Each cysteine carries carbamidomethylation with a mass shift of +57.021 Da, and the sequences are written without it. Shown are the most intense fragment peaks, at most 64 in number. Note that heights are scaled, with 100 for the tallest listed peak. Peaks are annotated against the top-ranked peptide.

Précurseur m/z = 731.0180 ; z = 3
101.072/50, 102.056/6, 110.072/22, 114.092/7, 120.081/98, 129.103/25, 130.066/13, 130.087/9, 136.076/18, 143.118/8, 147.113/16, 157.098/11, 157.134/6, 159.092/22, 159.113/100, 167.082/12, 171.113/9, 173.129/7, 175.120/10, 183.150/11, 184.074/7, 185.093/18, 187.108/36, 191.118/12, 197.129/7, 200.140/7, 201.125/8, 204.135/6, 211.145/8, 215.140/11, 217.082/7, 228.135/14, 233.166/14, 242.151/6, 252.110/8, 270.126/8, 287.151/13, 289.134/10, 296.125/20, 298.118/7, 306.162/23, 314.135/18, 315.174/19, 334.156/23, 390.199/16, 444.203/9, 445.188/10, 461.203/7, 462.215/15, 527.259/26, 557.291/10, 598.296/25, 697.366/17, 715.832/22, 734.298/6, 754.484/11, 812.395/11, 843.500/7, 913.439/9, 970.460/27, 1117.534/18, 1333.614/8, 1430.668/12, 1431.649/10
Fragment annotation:
* 147.113 = y1 +K
* 390.199 = y3 +NE
* 527.259 = y4 +H
* 598.296 = y5 +A
* 697.366 = y6 +V
* 812.395 = y7 +D
* 913.439 = y8 +T
* 970.460 = y9 +G
* 1117.534 = y10 +F
* 1333.614 = y12 +SE
* 1430.668 = y13 +P
* 715.832 = y13^2
* 187.108 = b2 +SV
* 129.103 = y1-H2O
* 130.087 = y1-NH3
* 130.066 = y2-NH3^2
* 159.113 = a2
* 143.118 = int VA-CO
* 157.098 = int PS-CO
* 167.082 = int PS-H2O
* 171.113 = int VA
* 183.150 = int LP-CO
* 185.093 = int PS
* 200.140 = int VQ-CO
* 211.145 = int LP
* 217.082 = int SE
* 228.135 = int VQ
* 252.110 = int HN
* 296.125 = int PSE-H2O
* 306.162 = int WF-CO
* 314.135 = int PSE
* 334.156 = int WF
* 461.203 = int PSEF
* 462.215 = int QWF
* 101.072 = imm. Q
* 102.056 = imm. E
* 110.072 = imm. H
* 120.081 = imm. F
* 159.092 = imm. W
Suggested sequence: SVQWFLPSEFGTDVAHNEK (99%)
Modifications: none
Molecular formula: C100H143N25O31
Theoretical neutral mass: 2190.0382 Da
Error: -2.7 ppm
Source protein: Isoflavone reductase (NCU07167, Q1K5W9)
Position in protein: 118-136
Species: Neurospora crassa
Residues whose order the peaks leave open: S1-V2, Q3-L6, S8-E9, N17-E18

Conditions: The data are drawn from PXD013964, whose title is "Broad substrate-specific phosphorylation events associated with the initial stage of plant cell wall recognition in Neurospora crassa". The sample was taken from Neurospora crassa. Sample conditions: strain: FGSC 2489; genotype: wild type; medium: Vogel's salts, pre-grown on 2% sucrose; treatment: cellobiose; dose: 0.5%; time: 2 minute. Digestion was done with trypsin. Run on Q Exactive.